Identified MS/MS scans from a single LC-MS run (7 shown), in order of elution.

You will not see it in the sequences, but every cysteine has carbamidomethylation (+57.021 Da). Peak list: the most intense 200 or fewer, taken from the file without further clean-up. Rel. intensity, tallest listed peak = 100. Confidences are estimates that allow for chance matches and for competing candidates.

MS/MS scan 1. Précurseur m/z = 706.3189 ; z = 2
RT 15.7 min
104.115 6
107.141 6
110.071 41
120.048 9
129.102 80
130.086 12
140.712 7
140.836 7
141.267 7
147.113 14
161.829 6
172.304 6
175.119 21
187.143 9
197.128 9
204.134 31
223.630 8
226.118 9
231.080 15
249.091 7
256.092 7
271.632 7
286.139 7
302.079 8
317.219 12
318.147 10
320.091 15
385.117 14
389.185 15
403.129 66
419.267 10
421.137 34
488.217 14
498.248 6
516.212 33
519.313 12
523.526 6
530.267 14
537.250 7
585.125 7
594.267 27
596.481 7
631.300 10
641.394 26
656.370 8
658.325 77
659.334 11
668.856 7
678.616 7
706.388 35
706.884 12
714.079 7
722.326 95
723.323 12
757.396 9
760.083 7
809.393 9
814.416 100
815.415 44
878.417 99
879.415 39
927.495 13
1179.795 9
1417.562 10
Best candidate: GDM[Oxidation]TIGVGAGQM[Oxidation]SR (prob. 99%)
Annotation: 175.12 [y(1)]; 537.25 [y(4)]; 594.27 [y(5)]; 722.33 [y(7)]; 878.42 [y(9)]; 320.09 [b(3)]; 421.14 [b(4)]; 530.27 [y(5)-CH4SO]; 658.33 [y(7)-CH4SO]; 757.40 [y(8)-CH4SO]; 814.42 [y(9)-CH4SO]; 256.09 [b(3)-CH4SO]; 302.08 [b(3)-H2O]; 403.13 [b(4)-H2O]; 516.21 [b(5)-H2O]; 659.33 [y(7)-CH4SO 13C]; 723.32 [y(7) 13C]; 815.42 [y(9)-CH4SO 13C]; 879.42 [y(9) 13C]

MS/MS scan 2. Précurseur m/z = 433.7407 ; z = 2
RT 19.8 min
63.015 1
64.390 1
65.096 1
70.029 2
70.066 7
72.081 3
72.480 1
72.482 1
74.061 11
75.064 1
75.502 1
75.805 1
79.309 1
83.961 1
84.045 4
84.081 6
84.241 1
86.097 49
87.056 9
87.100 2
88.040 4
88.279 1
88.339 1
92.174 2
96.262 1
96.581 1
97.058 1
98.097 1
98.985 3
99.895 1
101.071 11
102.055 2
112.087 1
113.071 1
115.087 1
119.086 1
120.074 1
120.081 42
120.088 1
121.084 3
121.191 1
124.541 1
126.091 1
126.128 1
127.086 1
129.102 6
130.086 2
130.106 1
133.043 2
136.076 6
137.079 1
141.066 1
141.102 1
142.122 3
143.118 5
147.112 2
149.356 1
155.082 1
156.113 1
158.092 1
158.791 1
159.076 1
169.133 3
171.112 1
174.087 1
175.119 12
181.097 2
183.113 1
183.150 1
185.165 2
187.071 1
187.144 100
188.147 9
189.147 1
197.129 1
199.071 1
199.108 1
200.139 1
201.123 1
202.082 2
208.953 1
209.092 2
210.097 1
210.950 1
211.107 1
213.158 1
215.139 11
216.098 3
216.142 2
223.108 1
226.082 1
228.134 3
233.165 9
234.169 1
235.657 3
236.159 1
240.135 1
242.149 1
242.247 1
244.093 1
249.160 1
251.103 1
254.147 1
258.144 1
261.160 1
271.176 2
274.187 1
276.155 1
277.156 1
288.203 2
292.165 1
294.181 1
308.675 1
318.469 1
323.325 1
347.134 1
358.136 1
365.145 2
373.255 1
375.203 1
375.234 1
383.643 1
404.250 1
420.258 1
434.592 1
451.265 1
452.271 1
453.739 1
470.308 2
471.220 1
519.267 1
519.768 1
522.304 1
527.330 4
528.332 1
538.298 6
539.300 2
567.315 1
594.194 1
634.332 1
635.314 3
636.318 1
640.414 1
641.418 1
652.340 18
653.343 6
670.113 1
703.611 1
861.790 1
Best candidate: TLNSYLR (prob. 99%)
Annotation: 175.12 [y(1)]; 288.20 [y(2)]; 451.27 [y(3)]; 538.30 [y(4)]; 652.34 [y(5)]; 215.14 [b(2)]; 158.09 [y(1)-NH3]; 271.18 [y(2)-NH3]; 634.33 [y(5)-H2O]; 635.31 [y(5)-NH3]; 197.13 [b(2)-H2O]; 74.06 [a(1)]; 187.14 [a(2)]; 174.09 [internal-NS-CO]; 200.14 [internal-LN-CO]; 202.08 [internal-NS]; 223.11 [internal-SY-CO]; 228.13 [internal-LN]; 249.16 [internal-YL-CO]; 251.10 [internal-SY]; 277.16 [internal-YL]; 347.13 [internal-NSY-H2O]; 365.15 [internal-NSY]; 86.10 [Imm-L/I]; 87.06 [Imm-N]; 112.09 [Imm-R-NH3]; 136.08 [Imm-Y]; 75.06 [a(1) 13C]; 87.10 [Imm-L/I 13C]; 137.08 [Imm-Y 13C]; 188.15 [a(2) 13C]; 216.14 [b(2) 13C]; 452.27 [y(3) 13C]; 539.30 [y(4) 13C]; 636.32 [y(5)-NH3 13C]; 653.34 [y(5) 13C]
Likely co-fragmented peptide: EPLGPVVR/2 at m/z 433.76, with 274.19 [y(2)]; 373.26 [y(3)]; 470.31 [y(4)]; 527.33 [y(5)]; 640.41 [y(6)]

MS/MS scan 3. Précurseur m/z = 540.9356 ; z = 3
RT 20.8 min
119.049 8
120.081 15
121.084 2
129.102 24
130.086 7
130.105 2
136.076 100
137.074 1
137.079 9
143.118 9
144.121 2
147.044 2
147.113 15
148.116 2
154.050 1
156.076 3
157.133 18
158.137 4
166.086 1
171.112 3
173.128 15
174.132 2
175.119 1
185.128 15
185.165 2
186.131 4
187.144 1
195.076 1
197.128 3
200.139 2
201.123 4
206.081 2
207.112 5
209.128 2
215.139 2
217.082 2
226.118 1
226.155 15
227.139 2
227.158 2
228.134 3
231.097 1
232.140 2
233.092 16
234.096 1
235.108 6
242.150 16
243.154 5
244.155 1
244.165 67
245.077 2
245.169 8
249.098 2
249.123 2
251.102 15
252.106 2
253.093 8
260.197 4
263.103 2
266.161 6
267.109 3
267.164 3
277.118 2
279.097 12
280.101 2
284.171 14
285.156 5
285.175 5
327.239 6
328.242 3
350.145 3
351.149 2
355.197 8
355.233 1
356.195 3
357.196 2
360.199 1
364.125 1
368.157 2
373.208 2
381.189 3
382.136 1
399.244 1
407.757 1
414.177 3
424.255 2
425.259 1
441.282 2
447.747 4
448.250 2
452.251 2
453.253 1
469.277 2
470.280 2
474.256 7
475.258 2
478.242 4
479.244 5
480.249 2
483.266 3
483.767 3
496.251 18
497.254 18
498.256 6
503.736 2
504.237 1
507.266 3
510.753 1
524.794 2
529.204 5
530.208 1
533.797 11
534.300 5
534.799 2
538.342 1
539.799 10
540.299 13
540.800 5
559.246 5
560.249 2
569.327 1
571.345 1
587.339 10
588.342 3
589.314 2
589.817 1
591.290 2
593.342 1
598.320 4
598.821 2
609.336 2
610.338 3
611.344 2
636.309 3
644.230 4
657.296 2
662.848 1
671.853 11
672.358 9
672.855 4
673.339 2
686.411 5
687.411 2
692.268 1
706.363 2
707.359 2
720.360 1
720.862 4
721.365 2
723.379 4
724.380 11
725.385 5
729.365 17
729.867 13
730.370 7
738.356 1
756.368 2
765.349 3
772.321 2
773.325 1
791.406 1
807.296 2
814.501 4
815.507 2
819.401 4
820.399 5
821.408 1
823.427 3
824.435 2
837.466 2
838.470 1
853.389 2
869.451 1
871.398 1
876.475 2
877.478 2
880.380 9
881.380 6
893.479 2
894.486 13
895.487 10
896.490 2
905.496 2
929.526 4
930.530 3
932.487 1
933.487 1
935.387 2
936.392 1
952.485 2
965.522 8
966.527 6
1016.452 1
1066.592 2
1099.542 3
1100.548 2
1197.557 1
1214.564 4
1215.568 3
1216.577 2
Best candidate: YDFEHDKVLTEPK (prob. 99%)
Annotation: 147.11 [y(1)]; 244.17 [y(2)]; 373.21 [y(3)]; 474.26 [y(4)]; 587.34 [y(5)]; 686.41 [y(6)]; 814.50 [y(7)]; 407.76 [y(7)^2+]; 929.53 [y(8)]; 1066.59 [y(9)]; 533.80 [y(9)^2+]; 598.32 [y(10)^2+]; 671.85 [y(11)^2+]; 729.37 [y(12)^2+]; 279.10 [b(2)]; 692.27 [b(5)]; 807.30 [b(6)]; 935.39 [b(7)]; 129.10 [y(1)-H2O]; 130.09 [y(1)-NH3]; 226.16 [y(2)-H2O]; 227.14 [y(2)-NH3]; 355.20 [y(3)-H2O]; 569.33 [y(5)-H2O]; 399.24 [y(7)-NH3^2+]; 524.79 [y(9)-H2O^2+]; 589.31 [y(10)-H2O^2+]; 662.85 [y(11)-H2O^2+]; 720.36 [y(12)-H2O^2+]; 1016.45 [b(8)-H2O]; 251.10 [a(2)]; 187.14 [internal-LT-CO]; 197.13 [internal-LT-H2O]; 215.14 [internal-LT]; 231.10 [internal-TE]; 235.11 [internal-DF-CO]; 249.10 [internal-EH-H2O]; 249.12 [internal-FE-CO]; 253.09 [internal-HD]; 263.10 [internal-DF]; 267.11 [internal-EH]; 277.12 [internal-FE]; 364.13 [internal-EHD-H2O]; 381.19 [internal-HDK]; 382.14 [internal-EHD]; 414.18 [internal-FEH]; 529.20 [internal-DFEH]; 120.08 [Imm-F]; 136.08 [Imm-Y]; 121.08 [Imm-F 13C]; 130.11 [y(1)-H2O 13C]; 137.08 [Imm-Y 13C]; 148.12 [y(1) 13C]; 227.16 [y(2)-H2O 13C]; 245.17 [y(2) 13C]; 252.11 [a(2) 13C]; 280.10 [b(2) 13C]; 475.26 [y(4) 13C]; 530.21 [internal-DFEH 13C]; 534.30 [y(9)^2+ 13C]; 534.80 [y(9)^2+ 13C2]; 588.34 [y(5) 13C]; 589.82 [y(10)-H2O^2+ 13C]; 598.82 [y(10)^2+ 13C]; 672.36 [y(11)^2+ 13C]; 672.86 [y(11)^2+ 13C2]; 687.41 [y(6) 13C]; 729.87 [y(12)^2+ 13C]; 730.37 [y(12)^2+ 13C2]; 815.51 [y(7) 13C]; 930.53 [y(8) 13C]; 936.39 [b(7) 13C]
Likely co-fragmented peptide: SLDEEFQGR/2 at m/z 540.75, with 175.12 [y(1)]; 201.12 [b(2)]; 232.14 [y(2)]; 360.20 [y(3)]; 507.27 [y(4)]; 636.31 [y(5)]; 765.35 [y(6)]; 880.38 [y(7)]

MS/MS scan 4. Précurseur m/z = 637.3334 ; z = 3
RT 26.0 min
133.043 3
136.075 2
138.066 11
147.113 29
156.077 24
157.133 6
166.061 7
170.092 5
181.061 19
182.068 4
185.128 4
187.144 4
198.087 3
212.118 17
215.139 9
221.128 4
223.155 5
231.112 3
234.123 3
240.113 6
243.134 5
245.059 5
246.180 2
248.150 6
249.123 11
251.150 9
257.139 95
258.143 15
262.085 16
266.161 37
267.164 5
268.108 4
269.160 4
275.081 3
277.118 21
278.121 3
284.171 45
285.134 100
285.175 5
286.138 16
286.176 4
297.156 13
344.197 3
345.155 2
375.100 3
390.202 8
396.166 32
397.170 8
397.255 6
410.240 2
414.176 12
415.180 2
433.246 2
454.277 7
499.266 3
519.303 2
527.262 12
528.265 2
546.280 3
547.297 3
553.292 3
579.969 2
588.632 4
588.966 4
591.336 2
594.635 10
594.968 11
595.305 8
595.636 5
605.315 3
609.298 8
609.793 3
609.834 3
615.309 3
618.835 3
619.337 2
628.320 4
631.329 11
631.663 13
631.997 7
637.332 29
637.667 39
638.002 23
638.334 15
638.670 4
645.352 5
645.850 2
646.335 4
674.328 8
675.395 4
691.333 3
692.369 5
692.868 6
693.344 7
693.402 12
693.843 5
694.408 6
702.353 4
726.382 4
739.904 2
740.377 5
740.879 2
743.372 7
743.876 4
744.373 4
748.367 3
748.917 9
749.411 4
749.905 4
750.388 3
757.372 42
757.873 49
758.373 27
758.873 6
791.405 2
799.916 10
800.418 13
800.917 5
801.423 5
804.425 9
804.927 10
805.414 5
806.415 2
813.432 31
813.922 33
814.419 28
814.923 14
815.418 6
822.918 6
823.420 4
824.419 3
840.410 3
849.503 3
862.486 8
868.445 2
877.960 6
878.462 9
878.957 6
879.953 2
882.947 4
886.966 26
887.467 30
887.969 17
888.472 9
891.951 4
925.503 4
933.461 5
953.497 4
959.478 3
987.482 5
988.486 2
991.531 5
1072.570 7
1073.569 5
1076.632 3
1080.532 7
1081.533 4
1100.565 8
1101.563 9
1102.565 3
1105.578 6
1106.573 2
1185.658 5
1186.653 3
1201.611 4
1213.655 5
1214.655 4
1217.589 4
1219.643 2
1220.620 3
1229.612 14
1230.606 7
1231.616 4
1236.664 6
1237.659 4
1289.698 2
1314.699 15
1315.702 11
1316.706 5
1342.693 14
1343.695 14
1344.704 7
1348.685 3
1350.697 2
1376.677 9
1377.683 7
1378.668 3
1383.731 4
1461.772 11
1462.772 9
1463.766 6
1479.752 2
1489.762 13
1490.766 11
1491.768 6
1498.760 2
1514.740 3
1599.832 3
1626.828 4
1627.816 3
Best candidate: HFELFCNLRPAQIHK (prob. 99%)
Annotation: 147.11 [y(1)]; 284.17 [y(2)]; 397.26 [y(3)]; 693.40 [y(6)]; 849.50 [y(7)]; 1076.63 [y(9)]; 1236.66 [y(10)]; 618.84 [y(10)^2+]; 1383.73 [y(11)]; 692.37 [y(11)^2+]; 748.92 [y(12)^2+]; 813.43 [y(13)^2+]; 886.97 [y(14)^2+]; 285.13 [b(2)]; 414.18 [b(3)]; 527.26 [b(4)]; 674.33 [b(5)]; 1217.59 [b(9)]; 609.30 [b(9)^2+]; 693.34 [b(11)^2+]; 757.37 [b(12)^2+]; 1626.83 [b(13)]; 266.16 [y(2)-H2O]; 1219.64 [y(10)-NH3]; 804.43 [y(13)-H2O^2+]; 877.96 [y(14)-H2O^2+]; 396.17 [b(3)-H2O]; 748.37 [b(12)-H2O^2+]; 257.14 [a(2)]; 499.27 [a(4)]; 646.34 [a(5)]; 631.33 [p-H2O^3+]; 637.33 [p^3+]; 215.14 [internal-EL-CO]; 223.16 [internal-IH-CO]; 243.13 [internal-EL]; 249.12 [internal-FE-CO]; 251.15 [internal-IH]; 275.08 [internal-CN]; 277.12 [internal-FE]; 297.16 [internal-PAQ]; 390.20 [internal-FEL]; 410.24 [internal-PAQI]; 547.30 [internal-PAQIH]; 133.04 [Imm-C(cam)]; 258.14 [a(2) 13C]; 267.16 [y(2)-H2O 13C]; 278.12 [internal-FE 13C]; 285.18 [y(2) 13C]; 286.14 [b(2) 13C]; 397.17 [b(3)-H2O 13C]; 415.18 [b(3) 13C]; 528.27 [b(4) 13C]; 619.34 [y(10)^2+ 13C]; 631.66 [p-H2O^3+ 13C]; 632.00 [p-H2O^3+ 13C2]; 637.67 [p^3+ 13C]; 638.00 [p^3+ 13C2]; 638.33 [p^3+ 13C3]; 692.87 [y(11)^2+ 13C]; 693.84 [b(11)^2+ 13C]; 694.41 [y(6) 13C]; 757.87 [b(12)^2+ 13C]; 758.37 [b(12)^2+ 13C2]; 758.87 [b(12)^2+ 13C3]; 804.93 [y(13)-H2O^2+ 13C]; 878.46 [y(14)-H2O^2+ 13C]; 878.96 [y(14)-H2O^2+ 13C2]; 887.47 [y(14)^2+ 13C]; 887.97 [y(14)^2+ 13C2]; 888.47 [y(14)^2+ 13C3]; 1237.66 [y(10) 13C]
Likely co-fragmented peptide: NM[Oxidation]FTIALNEGTLHHAVK/3 at m/z 638.00, with 246.18 [y(2)]; 262.09 [b(2)]; 454.28 [y(4)]; 591.34 [y(5)]; 862.49 [y(8)]; 991.53 [y(9)]; 1105.58 [y(10)]; 1289.70 [y(12)]

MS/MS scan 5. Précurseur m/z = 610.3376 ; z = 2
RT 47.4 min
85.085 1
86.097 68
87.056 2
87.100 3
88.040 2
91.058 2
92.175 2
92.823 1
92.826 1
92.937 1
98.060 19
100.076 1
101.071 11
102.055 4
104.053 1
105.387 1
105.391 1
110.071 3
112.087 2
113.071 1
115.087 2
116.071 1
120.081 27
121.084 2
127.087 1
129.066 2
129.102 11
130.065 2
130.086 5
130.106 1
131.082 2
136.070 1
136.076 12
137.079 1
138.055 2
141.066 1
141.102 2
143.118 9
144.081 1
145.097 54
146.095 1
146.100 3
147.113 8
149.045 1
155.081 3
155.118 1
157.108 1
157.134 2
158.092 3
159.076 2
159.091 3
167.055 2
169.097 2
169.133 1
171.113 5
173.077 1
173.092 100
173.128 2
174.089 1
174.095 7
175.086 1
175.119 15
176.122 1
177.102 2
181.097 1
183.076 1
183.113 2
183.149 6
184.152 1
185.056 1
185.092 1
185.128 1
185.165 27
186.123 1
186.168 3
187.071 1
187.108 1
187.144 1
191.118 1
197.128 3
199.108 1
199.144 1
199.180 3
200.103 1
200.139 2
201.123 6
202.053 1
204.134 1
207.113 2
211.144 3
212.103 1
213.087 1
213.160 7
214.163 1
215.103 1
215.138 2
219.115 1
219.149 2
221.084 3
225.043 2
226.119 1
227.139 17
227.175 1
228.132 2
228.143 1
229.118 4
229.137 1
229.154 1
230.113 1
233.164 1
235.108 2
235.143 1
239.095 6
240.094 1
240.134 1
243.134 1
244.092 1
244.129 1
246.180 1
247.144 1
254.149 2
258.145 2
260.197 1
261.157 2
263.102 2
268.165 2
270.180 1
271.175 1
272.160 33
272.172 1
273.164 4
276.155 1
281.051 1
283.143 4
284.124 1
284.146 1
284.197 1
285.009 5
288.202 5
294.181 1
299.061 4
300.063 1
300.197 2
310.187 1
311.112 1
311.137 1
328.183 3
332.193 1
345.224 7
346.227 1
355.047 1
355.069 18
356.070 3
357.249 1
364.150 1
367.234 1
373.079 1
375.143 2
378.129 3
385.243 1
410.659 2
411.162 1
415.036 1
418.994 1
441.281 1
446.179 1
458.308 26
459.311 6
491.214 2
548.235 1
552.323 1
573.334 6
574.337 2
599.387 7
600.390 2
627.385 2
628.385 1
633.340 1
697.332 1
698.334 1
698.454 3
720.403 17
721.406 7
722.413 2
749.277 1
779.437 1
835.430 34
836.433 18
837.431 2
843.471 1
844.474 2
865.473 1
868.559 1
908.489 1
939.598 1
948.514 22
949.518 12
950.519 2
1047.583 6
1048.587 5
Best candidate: TAVIDFDIGLR (prob. 99%)
Annotation: 175.12 [y(1)]; 288.20 [y(2)]; 345.22 [y(3)]; 458.31 [y(4)]; 573.33 [y(5)]; 720.40 [y(6)]; 835.43 [y(7)]; 948.51 [y(8)]; 1047.58 [y(9)]; 173.09 [b(2)]; 272.16 [b(3)]; 385.24 [b(4)]; 157.11 [y(1)-H2O]; 158.09 [y(1)-NH3]; 271.18 [y(2)-NH3]; 441.28 [y(4)-NH3]; 155.08 [b(2)-H2O]; 254.15 [b(3)-H2O]; 367.23 [b(4)-H2O]; 145.10 [a(2)]; 357.25 [a(4)]; 143.12 [internal-AV-CO]; 171.11 [internal-AV]; 185.17 [internal-VI-CO]; 201.12 [internal-ID-CO]; 213.16 [internal-VI]; 229.12 [internal-ID]; 235.11 [internal-DF-CO]; 263.10 [internal-DF]; 284.20 [internal-AVI]; 378.13 [internal-DFD]; 491.21 [internal-IDFD]; 86.10 [Imm-L/I]; 88.04 [Imm-D]; 112.09 [Imm-R-NH3]; 120.08 [Imm-F]; 87.10 [Imm-L/I 13C]; 121.08 [Imm-F 13C]; 146.10 [a(2) 13C]; 174.10 [b(2) 13C]; 176.12 [y(1) 13C]; 186.17 [internal-VI-CO 13C]; 214.16 [internal-VI 13C]; 273.16 [b(3) 13C]; 346.23 [y(3) 13C]; 459.31 [y(4) 13C]; 574.34 [y(5) 13C]; 721.41 [y(6) 13C]; 722.41 [y(6) 13C2]; 836.43 [y(7) 13C]; 837.43 [y(7) 13C2]; 949.52 [y(8) 13C]; 950.52 [y(8) 13C2]; 1048.59 [y(9) 13C]

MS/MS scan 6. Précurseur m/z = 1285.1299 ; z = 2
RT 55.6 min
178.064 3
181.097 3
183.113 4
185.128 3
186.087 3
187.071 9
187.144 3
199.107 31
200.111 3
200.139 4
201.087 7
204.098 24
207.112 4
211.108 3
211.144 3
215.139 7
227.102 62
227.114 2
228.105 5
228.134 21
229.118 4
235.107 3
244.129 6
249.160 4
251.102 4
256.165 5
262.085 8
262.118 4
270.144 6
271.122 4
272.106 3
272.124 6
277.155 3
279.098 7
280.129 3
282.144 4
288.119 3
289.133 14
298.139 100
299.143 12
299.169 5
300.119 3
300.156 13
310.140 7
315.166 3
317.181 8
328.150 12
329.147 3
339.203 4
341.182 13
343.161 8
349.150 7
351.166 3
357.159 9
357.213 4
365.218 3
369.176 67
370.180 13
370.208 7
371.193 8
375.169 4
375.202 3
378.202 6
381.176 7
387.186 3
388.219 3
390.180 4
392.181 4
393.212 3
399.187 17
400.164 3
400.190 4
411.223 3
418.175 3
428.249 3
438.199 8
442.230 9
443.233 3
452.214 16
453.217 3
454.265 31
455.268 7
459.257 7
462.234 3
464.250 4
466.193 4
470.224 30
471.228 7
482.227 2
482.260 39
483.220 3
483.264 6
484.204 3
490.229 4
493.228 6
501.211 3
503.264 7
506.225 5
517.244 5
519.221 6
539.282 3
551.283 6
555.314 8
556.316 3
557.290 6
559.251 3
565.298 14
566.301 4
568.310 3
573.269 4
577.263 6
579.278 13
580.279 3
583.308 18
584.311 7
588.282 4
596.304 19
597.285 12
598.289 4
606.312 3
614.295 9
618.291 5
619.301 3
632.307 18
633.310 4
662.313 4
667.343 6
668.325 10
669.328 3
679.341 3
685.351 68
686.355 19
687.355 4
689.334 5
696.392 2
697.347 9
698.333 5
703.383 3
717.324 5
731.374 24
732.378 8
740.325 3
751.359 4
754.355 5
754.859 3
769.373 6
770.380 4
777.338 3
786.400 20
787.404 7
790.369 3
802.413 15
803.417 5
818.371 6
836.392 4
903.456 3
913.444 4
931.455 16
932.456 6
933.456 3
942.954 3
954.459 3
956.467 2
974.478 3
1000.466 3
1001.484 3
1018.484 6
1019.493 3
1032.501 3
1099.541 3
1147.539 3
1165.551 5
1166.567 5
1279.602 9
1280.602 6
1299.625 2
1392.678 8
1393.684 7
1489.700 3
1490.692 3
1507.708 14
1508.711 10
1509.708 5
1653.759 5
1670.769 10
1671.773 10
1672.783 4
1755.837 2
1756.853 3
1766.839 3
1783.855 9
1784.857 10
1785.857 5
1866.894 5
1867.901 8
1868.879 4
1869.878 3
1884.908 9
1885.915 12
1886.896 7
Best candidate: ITCKEVAESFNLDYITPEAALNA (prob. 99%)
Annotation: 204.10 [y(2)]; 317.18 [y(3)]; 388.22 [y(4)]; 459.26 [y(5)]; 685.35 [y(7)]; 786.40 [y(8)]; 215.14 [b(2)]; 375.17 [b(3)]; 503.26 [b(4)]; 632.31 [b(5)]; 731.37 [b(6)]; 802.41 [b(7)]; 931.46 [b(8)]; 1018.48 [b(9)]; 1165.55 [b(10)]; 1279.60 [b(11)]; 1392.68 [b(12)]; 1507.71 [b(13)]; 754.36 [b(13)^2+]; 1670.77 [b(14)]; 1783.86 [b(15)]; 1884.91 [b(16)]; 942.95 [b(16)^2+]; 186.09 [y(2)-H2O]; 187.07 [y(2)-NH3]; 299.17 [y(3)-H2O]; 300.16 [y(3)-NH3]; 370.21 [y(4)-H2O]; 371.19 [y(4)-NH3]; 442.23 [y(5)-NH3]; 667.34 [y(7)-H2O]; 668.33 [y(7)-NH3]; 769.37 [y(8)-NH3]; 357.16 [b(3)-H2O]; 614.30 [b(5)-H2O]; 913.44 [b(8)-H2O]; 1147.54 [b(10)-H2O]; 1489.70 [b(13)-H2O]; 1490.69 [b(13)-NH3]; 1653.76 [b(14)-NH3]; 1766.84 [b(15)-NH3]; 1866.89 [b(16)-H2O]; 187.14 [a(2)]; 703.38 [a(6)]; 903.46 [a(8)]; 256.17 [internal-AAL]; 272.12 [internal-EAA]; 280.13 [internal-PEA-H2O]; 288.12 [internal-AES]; 298.14 [internal-PEA]; 310.14 [internal-TPE-H2O]; 328.15 [internal-TPE]; 339.20 [internal-KEV-H2O]; 343.16 [internal-NLD]; 349.15 [internal-SFN]; 357.21 [internal-KEV]; 369.18 [internal-PEAA]; 375.20 [internal-FNL]; 378.20 [internal-YIT]; 387.19 [internal-VAES]; 390.18 [internal-TCK]; 392.18 [internal-LDY]; 399.19 [internal-TPEA]; 400.16 [internal-CKE-H2O]; 418.18 [internal-CKE]; 428.25 [internal-KEVA]; 462.23 [internal-SFNL]; 482.26 [internal-PEAAL]; 490.23 [internal-FNLD]; 493.23 [internal-DYIT]; 506.23 [internal-NLDY]; 517.24 [internal-CKEV]; 519.22 [internal-TCKE]; 596.30 [internal-PEAALN]; 299.14 [internal-PEA 13C]; 370.18 [internal-PEAA 13C]; 400.19 [internal-TPEA 13C]; 443.23 [y(5)-NH3 13C]; 483.26 [internal-PEAAL 13C]; 633.31 [b(5) 13C]; 669.33 [y(7)-NH3 13C]; 686.36 [y(7) 13C]; 687.36 [y(7) 13C2]; 732.38 [b(6) 13C]; 754.86 [b(13)^2+ 13C]; 770.38 [y(8)-NH3 13C]; 787.40 [y(8) 13C]; 803.42 [b(7) 13C]; 932.46 [b(8) 13C]; 933.46 [b(8) 13C2]; 1019.49 [b(9) 13C]; 1280.60 [b(11) 13C]; 1393.68 [b(12) 13C]; 1508.71 [b(13) 13C]; 1509.71 [b(13) 13C2]; 1671.77 [b(14) 13C]; 1672.78 [b(14) 13C2]; 1784.86 [b(15) 13C]; 1785.86 [b(15) 13C2]; 1867.90 [b(16)-H2O 13C]; 1885.92 [b(16) 13C]

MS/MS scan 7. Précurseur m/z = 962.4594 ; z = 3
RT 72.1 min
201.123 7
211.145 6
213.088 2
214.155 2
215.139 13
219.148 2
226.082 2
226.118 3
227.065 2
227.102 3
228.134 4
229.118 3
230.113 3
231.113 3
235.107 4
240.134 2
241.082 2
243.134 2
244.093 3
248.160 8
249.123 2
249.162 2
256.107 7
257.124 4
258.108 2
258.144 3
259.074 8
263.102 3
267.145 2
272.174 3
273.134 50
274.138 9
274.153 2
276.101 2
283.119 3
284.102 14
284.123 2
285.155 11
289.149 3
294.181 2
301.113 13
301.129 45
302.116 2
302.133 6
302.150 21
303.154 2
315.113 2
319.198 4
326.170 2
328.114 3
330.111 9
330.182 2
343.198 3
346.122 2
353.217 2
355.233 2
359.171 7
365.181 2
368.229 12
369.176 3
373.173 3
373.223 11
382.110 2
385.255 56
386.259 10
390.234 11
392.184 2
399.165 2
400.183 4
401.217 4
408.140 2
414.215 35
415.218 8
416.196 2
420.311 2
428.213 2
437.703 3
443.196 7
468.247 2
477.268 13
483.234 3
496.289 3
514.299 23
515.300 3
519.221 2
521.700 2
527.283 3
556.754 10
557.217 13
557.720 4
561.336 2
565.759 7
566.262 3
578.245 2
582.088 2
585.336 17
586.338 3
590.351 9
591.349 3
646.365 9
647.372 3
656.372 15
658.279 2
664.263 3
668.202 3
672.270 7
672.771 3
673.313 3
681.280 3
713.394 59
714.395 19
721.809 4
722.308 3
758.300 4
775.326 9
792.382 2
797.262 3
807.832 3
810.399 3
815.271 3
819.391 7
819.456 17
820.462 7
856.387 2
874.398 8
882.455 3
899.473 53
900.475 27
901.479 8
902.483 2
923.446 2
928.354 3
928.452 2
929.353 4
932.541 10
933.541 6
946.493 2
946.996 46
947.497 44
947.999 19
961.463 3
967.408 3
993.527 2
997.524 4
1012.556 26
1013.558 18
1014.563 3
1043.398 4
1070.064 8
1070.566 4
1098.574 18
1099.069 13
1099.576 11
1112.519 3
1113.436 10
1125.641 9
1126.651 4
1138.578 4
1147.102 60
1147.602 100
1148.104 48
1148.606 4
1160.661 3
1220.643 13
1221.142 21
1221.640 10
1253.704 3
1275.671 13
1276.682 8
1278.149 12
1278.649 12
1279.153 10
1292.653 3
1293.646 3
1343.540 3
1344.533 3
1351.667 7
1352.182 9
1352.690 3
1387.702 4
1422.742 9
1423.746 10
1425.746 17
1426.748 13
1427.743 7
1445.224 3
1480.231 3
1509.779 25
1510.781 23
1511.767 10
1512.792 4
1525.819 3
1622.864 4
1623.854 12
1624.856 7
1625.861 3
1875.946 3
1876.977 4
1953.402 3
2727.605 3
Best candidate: M[Oxidation]SM[Oxidation]GNDFLNAFTVGDQLLWGAAEPLR (prob. 90%)
Annotation: 385.26 [y(3)]; 514.30 [y(4)]; 585.34 [y(5)]; 656.37 [y(6)]; 713.39 [y(7)]; 899.47 [y(8)]; 1012.56 [y(9)]; 1125.64 [y(10)]; 1253.70 [y(11)]; 1425.75 [y(13)]; 382.11 [b(3)]; 668.20 [b(6)]; 815.27 [b(7)]; 928.35 [b(8)]; 1113.44 [b(10)]; 368.23 [y(3)-NH3]; 496.29 [y(4)-H2O]; 882.46 [y(8)-NH3]; 797.26 [b(7)-H2O]; 1343.54 [b(12)-H2O]; 1344.53 [b(12)-NH3]; 240.13 [internal-TVG-H2O]; 258.14 [internal-TVG]; 301.11 [internal-GDQ]; 355.23 [internal-QLL]; 369.18 [internal-AAEP]; 373.17 [internal-TVGD]; 400.18 [internal-VGDQ]; 302.12 [internal-GDQ 13C]; 386.26 [y(3) 13C]; 515.30 [y(4) 13C]; 586.34 [y(5) 13C]; 714.40 [y(7) 13C]; 900.48 [y(8) 13C]; 901.48 [y(8) 13C2]; 902.48 [y(8) 13C3]; 1013.56 [y(9) 13C]; 1014.56 [y(9) 13C2]; 1126.65 [y(10) 13C]; 1426.75 [y(13) 13C]; 1427.74 [y(13) 13C2]

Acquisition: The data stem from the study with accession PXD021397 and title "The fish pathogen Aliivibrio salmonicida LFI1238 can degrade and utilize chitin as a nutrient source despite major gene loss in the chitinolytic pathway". The sample under study is from Aliivibrio salmonicida LFI1238. Cultures in minimal medium with 1% beta-chitin harvested at mid-exponential phase; supernatant, pellet and chitin-bound fractions; BugBuster lysis, TCA precipitation, short SDS-gel cleanup, in-gel trypsin digestion, C18 ZipTip; label-free LC-MS/MS on Q Exactive. Experimental condition: strain: LFI1238; medium: minimal medium with 1% beta-chitin as sole carbon source; time: mid-exponential phase. Proteolysis was carried out with trypsin. How were the spectra acquired? On Q Exactive, using HCD.